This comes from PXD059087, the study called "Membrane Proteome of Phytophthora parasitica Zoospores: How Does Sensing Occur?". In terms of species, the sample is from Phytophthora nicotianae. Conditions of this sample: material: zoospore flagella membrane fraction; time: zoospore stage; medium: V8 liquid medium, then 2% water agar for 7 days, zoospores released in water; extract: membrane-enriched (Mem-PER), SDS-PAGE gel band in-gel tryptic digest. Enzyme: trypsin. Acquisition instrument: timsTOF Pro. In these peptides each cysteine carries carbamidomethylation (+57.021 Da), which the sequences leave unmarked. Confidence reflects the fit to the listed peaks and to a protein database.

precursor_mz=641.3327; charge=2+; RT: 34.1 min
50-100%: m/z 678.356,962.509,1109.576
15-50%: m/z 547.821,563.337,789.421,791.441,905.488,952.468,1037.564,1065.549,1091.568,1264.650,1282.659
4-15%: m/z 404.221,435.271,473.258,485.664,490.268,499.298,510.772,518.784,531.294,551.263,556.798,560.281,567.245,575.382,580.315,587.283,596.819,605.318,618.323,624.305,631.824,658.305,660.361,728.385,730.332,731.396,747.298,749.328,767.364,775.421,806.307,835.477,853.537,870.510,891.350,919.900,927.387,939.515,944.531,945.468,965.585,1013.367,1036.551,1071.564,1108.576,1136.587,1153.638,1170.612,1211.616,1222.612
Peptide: ATFGNLDQFLR
Assignment confidence: very strong, 99%
PTMs: none
Elemental formula: C58H88N16O17
Precursor mass error: -0.4 ppm
Cleavages seen: 7 of 10
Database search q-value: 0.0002
Protein: Phosphatidylinositol transfer protein SFH5 (AM587_10014463, W2GVK1)
Position in protein: 134-144
Organism: Phytophthora nicotianae
Precursor neutral mass: 1280.651 Da
Peak labels: 435.271: y3 | 563.337: y4 | 587.283: b6-NH3 | 596.819: y10-H2O++ | 678.356: y5 | 791.441: y6 | 905.488: y7 | 945.468: y8-NH3 | 962.509: y8 | 1091.568: y9-H2O | 1109.576: y9